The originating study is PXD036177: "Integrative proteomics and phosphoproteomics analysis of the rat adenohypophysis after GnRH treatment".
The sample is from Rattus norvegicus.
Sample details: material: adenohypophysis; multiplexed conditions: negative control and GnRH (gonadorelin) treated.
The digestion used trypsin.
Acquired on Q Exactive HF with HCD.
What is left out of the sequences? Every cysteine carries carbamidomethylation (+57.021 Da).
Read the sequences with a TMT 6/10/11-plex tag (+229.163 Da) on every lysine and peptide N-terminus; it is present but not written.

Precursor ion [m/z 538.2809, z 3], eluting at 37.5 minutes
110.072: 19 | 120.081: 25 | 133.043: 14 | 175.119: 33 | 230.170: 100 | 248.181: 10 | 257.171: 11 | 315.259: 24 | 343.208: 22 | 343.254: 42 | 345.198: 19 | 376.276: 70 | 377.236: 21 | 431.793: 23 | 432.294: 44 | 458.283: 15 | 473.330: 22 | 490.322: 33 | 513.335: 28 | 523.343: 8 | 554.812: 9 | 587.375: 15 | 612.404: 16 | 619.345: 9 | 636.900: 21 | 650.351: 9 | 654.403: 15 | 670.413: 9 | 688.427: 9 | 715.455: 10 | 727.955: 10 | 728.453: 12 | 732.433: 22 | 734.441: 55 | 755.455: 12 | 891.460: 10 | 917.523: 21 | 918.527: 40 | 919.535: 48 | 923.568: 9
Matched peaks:
120.081: imm(F)
133.043: imm(C(cam))
230.170: intact tag
376.276: y(1)
377.236: b(1)
587.375: b(3)
650.351: y(4)
670.413: b(4)-H2O
688.427: b(4)
Putative IDs:
1) FPLTCDGCGK [confident, 98%]
Modifications: only the fixed ones
Mass error: +3.3 ppm
Matched intensity: 29%
Protein's organism: Rattus norvegicus
Neutral mass: 1611.821 Da
Order not shown by the fragments: P2-L3, C5-D6, G7-G9